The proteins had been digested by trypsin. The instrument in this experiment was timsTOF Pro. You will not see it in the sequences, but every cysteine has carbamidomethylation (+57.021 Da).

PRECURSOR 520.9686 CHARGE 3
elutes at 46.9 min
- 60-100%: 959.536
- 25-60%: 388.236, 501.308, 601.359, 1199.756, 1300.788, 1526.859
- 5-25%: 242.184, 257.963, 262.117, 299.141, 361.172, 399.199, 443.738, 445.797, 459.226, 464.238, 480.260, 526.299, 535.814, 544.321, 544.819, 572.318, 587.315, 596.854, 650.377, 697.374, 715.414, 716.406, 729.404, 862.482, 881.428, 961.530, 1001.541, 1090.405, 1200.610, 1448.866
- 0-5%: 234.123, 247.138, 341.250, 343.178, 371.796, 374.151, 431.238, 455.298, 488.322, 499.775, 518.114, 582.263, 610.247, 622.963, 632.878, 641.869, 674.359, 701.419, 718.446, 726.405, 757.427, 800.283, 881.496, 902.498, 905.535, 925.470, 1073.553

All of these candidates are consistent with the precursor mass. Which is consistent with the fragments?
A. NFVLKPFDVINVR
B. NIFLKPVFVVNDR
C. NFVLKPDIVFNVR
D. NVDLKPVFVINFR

NFVLKPFDVINVR (A). Ion types: b and y; matched: 9 for A, 0 for B, 6 for C and 0 for D.

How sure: near certain
Peak identities: y3 = 388.236; y4 = 501.308; y6 = 715.414; y7 = 862.482; y8 = 959.536; y8 2+ = 480.260; y9 2+ = 544.321; b2 = 262.117; b8 = 961.530; y9-NH3 2+ = 535.814; y11-NH3 2+ = 641.869; b3-H2O = 343.178; a2 = 234.123; internal-PFDV = 459.226; internal-FVLK = 488.322